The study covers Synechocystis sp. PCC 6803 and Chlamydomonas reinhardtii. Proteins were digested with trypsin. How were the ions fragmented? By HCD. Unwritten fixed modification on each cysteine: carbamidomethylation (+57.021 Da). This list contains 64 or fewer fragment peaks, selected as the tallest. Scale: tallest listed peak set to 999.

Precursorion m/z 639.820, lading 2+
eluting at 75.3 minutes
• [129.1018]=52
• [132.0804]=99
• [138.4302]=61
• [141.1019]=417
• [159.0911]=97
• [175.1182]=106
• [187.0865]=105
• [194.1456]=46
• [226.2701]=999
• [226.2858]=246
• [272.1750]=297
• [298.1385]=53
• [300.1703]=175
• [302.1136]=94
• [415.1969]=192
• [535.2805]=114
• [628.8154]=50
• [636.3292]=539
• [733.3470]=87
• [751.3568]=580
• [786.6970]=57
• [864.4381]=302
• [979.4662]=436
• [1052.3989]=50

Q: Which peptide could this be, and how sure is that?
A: LWDLN(deam)TGTTTR - 0.99

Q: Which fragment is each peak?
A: 159.0911 (imm W); 175.1182 (y1); 272.1750 (a2); 300.1703 (b2); 302.1136 (WD internal); 415.1969 (b3); 535.2805 (y5); 636.3292 (y6); 733.3470 (y7-H2O); 751.3568 (y7); 864.4381 (y8); 979.4662 (y9)

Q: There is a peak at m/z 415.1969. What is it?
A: The peak at m/z 415.1969 comes from b3, that is, the first 3 residues (LWD), charge 1+.

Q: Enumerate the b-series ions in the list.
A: b2 and b3.

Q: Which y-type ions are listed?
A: y1, y5, y6, y7, y8 and y9.

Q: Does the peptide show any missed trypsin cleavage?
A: Count: 0.